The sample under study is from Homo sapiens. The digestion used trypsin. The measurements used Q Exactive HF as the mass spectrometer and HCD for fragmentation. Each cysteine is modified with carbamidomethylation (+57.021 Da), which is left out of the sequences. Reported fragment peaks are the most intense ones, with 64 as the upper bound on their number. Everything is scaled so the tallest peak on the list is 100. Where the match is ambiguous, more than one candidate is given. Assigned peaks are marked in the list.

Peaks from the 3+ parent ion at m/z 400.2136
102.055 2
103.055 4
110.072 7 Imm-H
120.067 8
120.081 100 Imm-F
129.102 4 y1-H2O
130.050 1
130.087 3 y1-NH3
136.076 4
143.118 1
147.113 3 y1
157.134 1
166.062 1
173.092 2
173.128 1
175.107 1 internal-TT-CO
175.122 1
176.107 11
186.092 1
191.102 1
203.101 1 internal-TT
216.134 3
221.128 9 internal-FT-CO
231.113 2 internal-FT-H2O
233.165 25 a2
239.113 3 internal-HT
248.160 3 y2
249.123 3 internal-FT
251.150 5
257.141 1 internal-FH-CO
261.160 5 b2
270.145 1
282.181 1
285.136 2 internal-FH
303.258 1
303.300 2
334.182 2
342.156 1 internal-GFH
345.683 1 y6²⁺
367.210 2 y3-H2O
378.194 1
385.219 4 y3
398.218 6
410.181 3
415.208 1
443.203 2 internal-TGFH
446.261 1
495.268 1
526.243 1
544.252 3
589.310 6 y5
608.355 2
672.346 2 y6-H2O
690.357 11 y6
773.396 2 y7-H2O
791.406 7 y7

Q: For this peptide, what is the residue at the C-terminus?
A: Lysine, K.

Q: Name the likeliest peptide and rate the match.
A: FLFTTGFHTK [99%]

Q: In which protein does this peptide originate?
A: Ubiquitin carboxyl-terminal hydrolase 9X (USP9X, Q93008), residues 2051 to 2060; the same sequence is also encoded elsewhere (other genes: 1).

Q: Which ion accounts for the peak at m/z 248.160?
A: The m/z 248.160 peak is y2, meaning the last 2 residues (TK), charge 1+.

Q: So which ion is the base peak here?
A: The identity of the m/z 120.081 peak is Imm-F: the immonium ion of phenylalanine.